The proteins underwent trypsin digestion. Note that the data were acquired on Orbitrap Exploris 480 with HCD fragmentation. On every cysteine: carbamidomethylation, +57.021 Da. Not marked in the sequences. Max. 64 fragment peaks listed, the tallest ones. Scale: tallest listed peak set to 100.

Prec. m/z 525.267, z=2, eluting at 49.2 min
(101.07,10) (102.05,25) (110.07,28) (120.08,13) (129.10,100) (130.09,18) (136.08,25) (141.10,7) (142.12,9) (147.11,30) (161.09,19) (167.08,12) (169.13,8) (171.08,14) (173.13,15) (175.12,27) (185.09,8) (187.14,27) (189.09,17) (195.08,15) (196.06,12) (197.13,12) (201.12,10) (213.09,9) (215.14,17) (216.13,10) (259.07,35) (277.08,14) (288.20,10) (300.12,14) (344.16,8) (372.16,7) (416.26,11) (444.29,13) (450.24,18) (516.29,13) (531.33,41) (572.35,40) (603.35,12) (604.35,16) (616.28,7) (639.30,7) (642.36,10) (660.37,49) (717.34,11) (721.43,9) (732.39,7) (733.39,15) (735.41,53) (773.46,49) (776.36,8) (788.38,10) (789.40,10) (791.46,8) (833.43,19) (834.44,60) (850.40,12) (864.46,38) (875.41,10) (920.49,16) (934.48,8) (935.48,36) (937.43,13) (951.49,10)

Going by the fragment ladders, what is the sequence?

The precursor sits at m/z 525.267 with charge 2+, so the neutral mass is 1048.519 Da.

y ladder, starting at 19.018 for water plus a proton, read from the C-terminus:
y1 175.12: +156.10 = R
y2 288.20: +113.08 = L/I
y 444.29: +156.09 = a gap that could be R, or G + V
y 531.33: +87.04 = S
y 660.37: +129.04 = E
y 773.46: +113.09 = L/I
y 920.49: +147.03 = M(+15.99)
Last y ion to MH+: 129.04 = E

b ladder (N-terminus first), start = proton (1.007):
b2 277.08: +276.07 = a gap that could be E + M(+15.99)
b 875.41: +598.33 = a gap, not read here
MH+ - H2O - last b ion: 156.11 = R

These steps get as far as EM(ox)LES[156.09]LR, leaving the gaps open. Read L as L or I.

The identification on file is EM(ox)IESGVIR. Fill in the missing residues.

156.09 = GV (calculated 156.090)
Its calculated mass is 1048.522 Da, and the precursor gives 1048.519.

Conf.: very strong, 99%
Peak annotations: 102.05 a1, 175.12 y1, 213.09 b2-CH4SO, 259.07 b2-H2O, 277.08 b2, 288.20 y2, 372.16 b3-H2O, 444.29 y4, 531.33 y5, 642.36 y6-H2O, 660.37 y6, 773.46 y7, 875.41 b8, 920.49 y8
Further peaks fit a co-eluting peptide: ITTETDLVR, 2+, precursor 524.29. Ions: 215.14 b2, 603.35 y5, 732.39 y6, 833.43 y7, 934.48 y8